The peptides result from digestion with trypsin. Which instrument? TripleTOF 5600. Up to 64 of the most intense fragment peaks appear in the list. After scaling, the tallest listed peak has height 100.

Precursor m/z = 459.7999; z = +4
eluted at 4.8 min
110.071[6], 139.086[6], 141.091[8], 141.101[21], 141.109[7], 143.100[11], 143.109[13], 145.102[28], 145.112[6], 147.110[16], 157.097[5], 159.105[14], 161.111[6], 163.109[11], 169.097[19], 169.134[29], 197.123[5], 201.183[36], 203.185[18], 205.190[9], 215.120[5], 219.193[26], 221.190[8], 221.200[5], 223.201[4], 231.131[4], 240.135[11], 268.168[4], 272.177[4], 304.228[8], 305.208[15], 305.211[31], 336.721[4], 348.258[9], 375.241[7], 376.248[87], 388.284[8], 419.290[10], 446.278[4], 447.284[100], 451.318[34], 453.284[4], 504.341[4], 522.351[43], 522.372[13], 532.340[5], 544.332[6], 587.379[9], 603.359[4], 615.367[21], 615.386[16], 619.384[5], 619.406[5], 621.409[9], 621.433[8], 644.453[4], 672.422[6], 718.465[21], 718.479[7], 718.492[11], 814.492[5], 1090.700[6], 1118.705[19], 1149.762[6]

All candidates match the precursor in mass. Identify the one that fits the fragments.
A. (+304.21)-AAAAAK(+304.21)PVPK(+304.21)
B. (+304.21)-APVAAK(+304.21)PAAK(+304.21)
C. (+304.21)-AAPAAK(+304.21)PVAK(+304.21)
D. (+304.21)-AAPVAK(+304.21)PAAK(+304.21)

Candidate C: (+304.21)-AAPAAK(+304.21)PVAK(+304.21). b and y ions matched in the spectrum: 3 for A, 3 for B, 9 for C and 5 for D.

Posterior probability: 99%
Matched peaks: {"y1": 451.318, "y2": 522.351, "y3": 621.433, "y4": 718.479, "b1": 376.248, "b2": 447.284, "b3": 544.332, "b4": 615.386, "b6": 1118.705, "y2-H2O": 504.341, "a1": 348.258, "a2": 419.290, "a4": 587.379, "a6": 1090.700, "int APA": 240.135, "int PVA": 268.168, "int PAAK(+304.21)": 672.422, "tag ion": 305.211}